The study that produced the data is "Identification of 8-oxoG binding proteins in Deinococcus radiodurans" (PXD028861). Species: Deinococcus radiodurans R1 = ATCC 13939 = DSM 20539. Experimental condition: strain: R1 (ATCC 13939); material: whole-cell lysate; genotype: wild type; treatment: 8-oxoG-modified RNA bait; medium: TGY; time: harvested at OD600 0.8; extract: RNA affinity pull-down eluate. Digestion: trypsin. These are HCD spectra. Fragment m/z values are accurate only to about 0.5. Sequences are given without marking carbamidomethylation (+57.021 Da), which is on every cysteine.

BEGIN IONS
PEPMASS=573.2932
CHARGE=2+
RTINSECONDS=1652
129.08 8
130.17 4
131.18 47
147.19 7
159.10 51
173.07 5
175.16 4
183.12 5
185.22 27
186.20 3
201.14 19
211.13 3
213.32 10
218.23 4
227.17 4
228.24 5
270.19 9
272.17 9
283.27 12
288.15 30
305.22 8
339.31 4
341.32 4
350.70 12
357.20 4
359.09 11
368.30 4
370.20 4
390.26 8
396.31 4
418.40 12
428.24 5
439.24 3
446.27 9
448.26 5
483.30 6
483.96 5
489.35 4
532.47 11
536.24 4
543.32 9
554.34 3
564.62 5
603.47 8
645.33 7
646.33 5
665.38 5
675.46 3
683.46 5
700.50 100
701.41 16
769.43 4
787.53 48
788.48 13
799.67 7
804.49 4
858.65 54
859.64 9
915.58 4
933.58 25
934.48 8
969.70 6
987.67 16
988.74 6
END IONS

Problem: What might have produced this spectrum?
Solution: SAEASPANLSAK
Confidence in the match: 0.99

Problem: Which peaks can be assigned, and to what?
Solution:
  147.19 y1
  218.23 y2
  305.22 y3
  418.40 y4
  532.47 y5
  603.47 y6
  700.50 y7
  350.70 y7++
  787.53 y8
  858.65 y9
  987.67 y10
  159.10 b2
  288.15 b3
  359.09 b4
  446.27 b5
  543.32 b6
  201.14 y2-NH3
  683.46 y7-NH3
  769.43 y8-H2O
  969.70 y10-H2O
  270.19 b3-H2O
  341.32 b4-H2O
  428.24 b5-H2O
  131.18 a2
  701.41 y7 M+1
  788.48 y8 M+1
  859.64 y9 M+1
  988.74 y10 M+1

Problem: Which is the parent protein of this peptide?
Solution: Phosphate acyltransferase (plsX, Q46578), residues 2 to 13.

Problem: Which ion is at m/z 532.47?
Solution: m/z 532.47: y5, the last 5 residues (NLSAK), charge 1+.